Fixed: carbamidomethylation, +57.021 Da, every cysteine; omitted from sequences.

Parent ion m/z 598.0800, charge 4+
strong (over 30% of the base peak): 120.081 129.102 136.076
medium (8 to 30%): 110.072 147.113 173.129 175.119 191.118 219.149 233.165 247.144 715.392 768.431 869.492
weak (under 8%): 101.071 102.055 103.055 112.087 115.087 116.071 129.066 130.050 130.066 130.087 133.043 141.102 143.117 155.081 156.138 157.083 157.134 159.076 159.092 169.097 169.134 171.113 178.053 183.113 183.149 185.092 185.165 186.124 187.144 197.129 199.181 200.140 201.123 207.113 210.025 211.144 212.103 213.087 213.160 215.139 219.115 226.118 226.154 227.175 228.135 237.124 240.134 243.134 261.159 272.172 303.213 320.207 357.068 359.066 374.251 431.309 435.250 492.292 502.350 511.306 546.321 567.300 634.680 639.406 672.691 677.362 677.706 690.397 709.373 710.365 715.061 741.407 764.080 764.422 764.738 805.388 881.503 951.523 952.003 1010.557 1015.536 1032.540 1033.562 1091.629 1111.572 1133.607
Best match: VFLENVIRDAVTYTEHAKRK
Estimated confidence: 99%
Could also be: none close
Formula: C107H173N31O31; Monoisotopic mass: 2388.2914 Da; Precursor mass error: -0.2 ppm; Taxon: Homo sapiens; Stretches of unproven order: E4-V11, T14-E15
Annotated peaks:
- F immonium, 120.081
- y1-H2O, 129.102
- Y immonium, 136.076
- a2, 219.149
- H immonium, 110.072
- y18 3+ 13C, 715.392
- int(VT-CO), 173.129
- y1, 147.113
- b2, 247.144
- int(FL-CO), 233.165
- y7, 869.492
- int(LE-CO), 215.139
- y18 3+, 715.061
- y1-NH3, 130.087
- y5, 639.406
- E immonium, 102.055
- int(VT), 201.123
- int(AV-CO), 143.117
- y4, 502.350
- y17 3+, 677.362
- y5 2+, 320.207
- int(LE), 243.134
- R-NH3 immonium, 112.087
- y7 2+, 435.250
- y9, 1133.607
- y17 2+, 1015.536
- int(FL), 261.159
- y8, 1032.540
- int(AK), 200.140
- int(VI-CO), 185.165
- y9 2+, 567.300
- y3, 431.309
- int(VT-H2O), 183.113
- int(AV), 171.113
- y2, 303.213
- int(VI), 213.160
- y19 3+, 764.080

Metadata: The sample originates from Homo sapiens. The sample: material: peripheral blood mononuclear cells; treatment: inflammatory stimulation plus dexamethasone; extract: nuclear proteins; method: Q Exactive LC-MS/MS. Protein digestion was performed with trypsin. Peptides were fragmented with HCD.